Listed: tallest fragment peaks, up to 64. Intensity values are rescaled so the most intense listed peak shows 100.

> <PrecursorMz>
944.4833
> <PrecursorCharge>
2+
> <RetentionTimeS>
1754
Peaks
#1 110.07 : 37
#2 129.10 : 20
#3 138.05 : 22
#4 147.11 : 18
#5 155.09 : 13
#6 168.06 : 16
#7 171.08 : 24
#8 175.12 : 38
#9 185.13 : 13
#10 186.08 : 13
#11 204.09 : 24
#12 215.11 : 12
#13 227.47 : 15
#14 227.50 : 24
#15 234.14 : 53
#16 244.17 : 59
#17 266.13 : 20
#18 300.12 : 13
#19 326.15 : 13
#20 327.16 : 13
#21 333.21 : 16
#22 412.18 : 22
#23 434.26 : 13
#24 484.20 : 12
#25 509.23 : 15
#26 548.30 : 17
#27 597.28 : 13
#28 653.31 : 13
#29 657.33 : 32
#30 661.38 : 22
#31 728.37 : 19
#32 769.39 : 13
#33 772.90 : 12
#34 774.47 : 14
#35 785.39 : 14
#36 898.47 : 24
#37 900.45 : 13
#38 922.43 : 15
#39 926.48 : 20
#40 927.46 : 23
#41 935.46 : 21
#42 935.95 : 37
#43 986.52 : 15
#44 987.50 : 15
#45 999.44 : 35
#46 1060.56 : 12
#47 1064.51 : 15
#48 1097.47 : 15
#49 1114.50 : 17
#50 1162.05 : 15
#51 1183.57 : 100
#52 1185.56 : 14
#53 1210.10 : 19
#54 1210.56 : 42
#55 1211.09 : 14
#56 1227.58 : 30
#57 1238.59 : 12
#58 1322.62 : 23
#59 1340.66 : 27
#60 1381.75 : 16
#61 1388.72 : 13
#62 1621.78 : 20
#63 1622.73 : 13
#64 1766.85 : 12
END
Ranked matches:
1. GGTQYDQNHLILNTVSK | 99%
Modified residues: none
Precursor error: +1.8 ppm
Share of listed intensity explained: 34%
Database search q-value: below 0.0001
Stretches of unproven order: G1-Q4, D6-L10
Fragment matches: imm(H) (110.07) | y(1)-H2O (129.10) | y(1) (147.11) | y(2) (234.14) | b(4)-H2O (326.15) | y(3) (333.21) | y(4) (434.26) | y(5) (548.30) | y(6) (661.38) | b(14)-H2O++ (769.39) | y(13)++ (772.90) | y(7) (774.47) | precursor-NH3++ (935.95) | b(10)-NH3 (1097.47) | b(10) (1114.50) | b(11)-NH3 (1210.56) | b(11) (1227.58) | b(12)-H2O (1322.62) | b(12) (1340.66) | y(12) (1381.75)

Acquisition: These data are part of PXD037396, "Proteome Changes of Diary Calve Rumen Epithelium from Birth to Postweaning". Organism: Bos taurus. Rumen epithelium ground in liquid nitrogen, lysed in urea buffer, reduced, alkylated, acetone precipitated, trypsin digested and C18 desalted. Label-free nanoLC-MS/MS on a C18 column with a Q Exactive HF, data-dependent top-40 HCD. Sample details: strain: Holstein; material: rumen epithelium. Enzyme: trypsin. For these measurements the instrument was Q Exactive HF and fragmentation was done by HCD.